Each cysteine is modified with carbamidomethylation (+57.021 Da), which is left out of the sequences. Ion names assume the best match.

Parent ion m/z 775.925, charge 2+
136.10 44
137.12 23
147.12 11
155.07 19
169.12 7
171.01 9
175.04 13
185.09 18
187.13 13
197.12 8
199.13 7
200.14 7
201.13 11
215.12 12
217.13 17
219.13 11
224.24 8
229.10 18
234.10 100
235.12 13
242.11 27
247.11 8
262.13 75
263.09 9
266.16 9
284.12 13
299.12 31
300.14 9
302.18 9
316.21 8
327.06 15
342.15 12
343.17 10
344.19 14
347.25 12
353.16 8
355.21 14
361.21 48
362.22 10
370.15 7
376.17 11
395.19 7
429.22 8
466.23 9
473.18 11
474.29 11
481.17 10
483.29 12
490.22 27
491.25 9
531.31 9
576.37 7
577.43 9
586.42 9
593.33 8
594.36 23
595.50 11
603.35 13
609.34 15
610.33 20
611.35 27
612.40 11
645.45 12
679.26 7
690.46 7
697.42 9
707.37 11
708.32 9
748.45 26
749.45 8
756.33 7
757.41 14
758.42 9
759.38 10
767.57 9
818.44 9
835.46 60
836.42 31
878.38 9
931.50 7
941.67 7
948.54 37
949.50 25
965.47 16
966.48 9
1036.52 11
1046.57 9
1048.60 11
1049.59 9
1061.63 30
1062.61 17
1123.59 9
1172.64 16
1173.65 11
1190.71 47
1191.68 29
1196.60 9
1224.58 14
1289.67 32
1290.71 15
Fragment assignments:
m/z 155.07: y1
m/z 224.24: y2-H2O
m/z 234.10: a2
m/z 242.11: y2
m/z 262.13: b2
m/z 344.19: b3-NH3
m/z 355.21: y3
m/z 361.21: b3
m/z 362.22: b3 13C
m/z 473.18: b4-NH3
m/z 483.29: y4
m/z 490.22: b4
m/z 491.25: b4 13C
m/z 531.31: y9 2+
m/z 593.33: y5-H2O
m/z 594.36: y5-NH3
m/z 595.50: y5-NH3 13C
m/z 603.35: b5
m/z 611.35: y5
m/z 612.40: y5 13C
m/z 645.45: y11 2+
m/z 748.45: y6
m/z 749.45: y6 13C
m/z 818.44: y7-NH3
m/z 835.46: y7
m/z 836.42: y7 13C
m/z 931.50: y8-NH3
m/z 948.54: y8
m/z 949.50: y8 13C
m/z 1061.63: y9
m/z 1062.61: y9 13C
m/z 1172.64: y10-H2O
m/z 1190.71: y10
m/z 1191.68: y10 13C
m/z 1196.60: b10
m/z 1289.67: y11
m/z 1290.71: y11 13C
Candidate: NFVELISHQQLSK(+8.01) [0.99]
Molecular formula: C63[13C]6H111N17[15N]2O21 | Monoisotopic mass: 1549.8344 Da | Explained intensity: 55% | Bonds covered: 11 of 12 | From protein: Testis-expressed protein 10 (TEX10, Q9NXF1) | Position in protein: 185-197 | Taxon: Homo sapiens | Stretches of unproven order: N1-F2

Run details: Origin (species): Homo sapiens. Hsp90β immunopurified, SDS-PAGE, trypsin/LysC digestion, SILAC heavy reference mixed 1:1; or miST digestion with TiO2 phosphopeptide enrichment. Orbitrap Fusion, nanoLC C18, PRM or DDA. Note that the instrument was Orbitrap Fusion. The fragment scans are low resolution (about ±0.5 m/z).